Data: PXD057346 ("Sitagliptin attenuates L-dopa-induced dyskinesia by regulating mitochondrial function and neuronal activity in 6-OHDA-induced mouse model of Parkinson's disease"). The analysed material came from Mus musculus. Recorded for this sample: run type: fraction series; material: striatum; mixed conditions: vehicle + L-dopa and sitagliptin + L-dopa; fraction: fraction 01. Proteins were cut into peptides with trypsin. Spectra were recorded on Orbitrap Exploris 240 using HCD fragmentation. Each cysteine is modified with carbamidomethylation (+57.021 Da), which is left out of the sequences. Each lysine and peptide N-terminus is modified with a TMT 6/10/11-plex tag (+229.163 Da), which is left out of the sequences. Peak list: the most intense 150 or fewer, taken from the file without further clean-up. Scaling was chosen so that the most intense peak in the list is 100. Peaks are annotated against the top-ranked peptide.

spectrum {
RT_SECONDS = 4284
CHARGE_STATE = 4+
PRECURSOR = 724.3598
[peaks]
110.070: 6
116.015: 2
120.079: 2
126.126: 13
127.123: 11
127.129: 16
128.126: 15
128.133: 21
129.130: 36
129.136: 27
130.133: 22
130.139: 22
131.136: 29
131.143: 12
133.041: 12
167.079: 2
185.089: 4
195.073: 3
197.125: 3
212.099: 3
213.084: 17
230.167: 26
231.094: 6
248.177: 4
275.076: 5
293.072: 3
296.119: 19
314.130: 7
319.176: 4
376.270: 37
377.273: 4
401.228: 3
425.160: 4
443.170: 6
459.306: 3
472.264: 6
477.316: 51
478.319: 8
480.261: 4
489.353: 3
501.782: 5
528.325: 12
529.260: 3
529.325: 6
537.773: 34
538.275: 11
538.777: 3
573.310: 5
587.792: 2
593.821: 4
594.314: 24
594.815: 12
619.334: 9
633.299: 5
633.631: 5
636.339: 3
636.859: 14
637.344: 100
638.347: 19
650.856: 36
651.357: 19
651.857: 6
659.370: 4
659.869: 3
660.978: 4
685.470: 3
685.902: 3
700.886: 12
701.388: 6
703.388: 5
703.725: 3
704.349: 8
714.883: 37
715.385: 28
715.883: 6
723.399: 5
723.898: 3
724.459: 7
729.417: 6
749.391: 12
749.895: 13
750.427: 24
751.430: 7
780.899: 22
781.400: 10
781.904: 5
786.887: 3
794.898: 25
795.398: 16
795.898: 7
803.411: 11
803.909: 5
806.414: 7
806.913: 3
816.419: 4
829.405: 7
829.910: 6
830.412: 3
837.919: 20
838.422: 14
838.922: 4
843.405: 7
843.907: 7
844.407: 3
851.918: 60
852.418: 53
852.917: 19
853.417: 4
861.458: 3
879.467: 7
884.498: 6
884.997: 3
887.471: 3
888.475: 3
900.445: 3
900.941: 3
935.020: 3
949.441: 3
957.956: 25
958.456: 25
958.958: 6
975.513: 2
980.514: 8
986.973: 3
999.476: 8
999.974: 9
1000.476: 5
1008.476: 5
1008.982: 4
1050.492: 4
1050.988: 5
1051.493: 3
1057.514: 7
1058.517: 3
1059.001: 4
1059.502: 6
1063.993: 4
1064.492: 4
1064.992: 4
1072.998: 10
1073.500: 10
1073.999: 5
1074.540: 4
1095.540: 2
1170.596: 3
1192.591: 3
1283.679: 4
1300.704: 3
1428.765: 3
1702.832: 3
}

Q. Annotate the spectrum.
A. 126.126 reporter ion, 127.123 reporter ion, 127.129 reporter ion, 128.126 reporter ion, 128.133 reporter ion, 129.130 reporter ion, 129.136 reporter ion, 130.133 reporter ion, 130.139 reporter ion, 131.136 reporter ion, 131.143 reporter ion, 133.041 Imm-C(cam), 185.089 PD-CO internal, 212.099 NP internal, 213.084 PD internal, 230.167 cleaved tag, 231.094 TE internal, 275.076 CN internal, 296.119 PDT-H2O internal, 314.130 PDT internal, 319.176 y3^2, 376.270 y1, 377.273 y1 M+1, 401.228 b2, 443.170 PDTE internal, 459.306 y2-H2O, 472.264 b3, 477.316 y2, 478.319 y2 M+1, 480.261 b7^2, 529.260 b8-NH3^2, 537.773 b8^2, 538.275 b8^2 M+1, 538.777 b8^2 M+2, 573.310 b4, 587.792 y8-H2O^2, 594.314 b9^2, 594.815 b9^2 M+1, 619.334 y3-H2O, 637.344 y3, 638.347 y3 M+1, 650.856 b10^2, 651.357 b10^2 M+1, 651.857 b10^2 M+2, 704.349 b5, 714.883 b11^2, 715.385 b11^2 M+1, 715.883 b11^2 M+2, 750.427 y4, 751.430 y4 M+1, 794.898 b12^2, 795.398 b12^2 M+1, 795.898 b12^2 M+2, 803.411 b6, 843.405 b13-NH3^2, 843.907 b13-NH3^2 M+1, 844.407 b13-NH3^2 M+2, 851.918 b13^2, 852.418 b13^2 M+1, 852.917 b13^2 M+2, 853.417 b13^2 M+3, 861.458 y5-H2O, 879.467 y5, 900.445 b14^2, 900.941 b14^2 M+1, 949.441 b15-NH3^2, 957.956 b15^2, 958.456 b15^2 M+1, 958.958 b15^2 M+2, 980.514 y6, 999.476 b16-H2O^2, 999.974 b16-H2O^2 M+1, 1000.476 b16-H2O^2 M+2, 1008.476 b16^2, 1008.982 b16^2 M+1, 1057.514 b8-NH3, 1058.517 b8-NH3 M+1, 1063.993 b17-H2O^2, 1064.492 b17-H2O^2 M+1, 1064.992 b17-H2O^2 M+2, 1072.998 b17^2, 1073.500 b17^2 M+1, 1073.999 b17^2 M+2, 1074.540 b8, 1095.540 y7, 1170.596 b9-NH3, 1192.591 y8, 1283.679 b10-NH3, 1300.704 b10, 1428.765 b11, 1702.832 b13

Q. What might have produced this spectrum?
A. GNATMVRDILQCNPDTEICTK
Assignment confidence: confident

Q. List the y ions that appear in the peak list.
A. y1, y2, y3, y4, y5, y6, y7 and y8.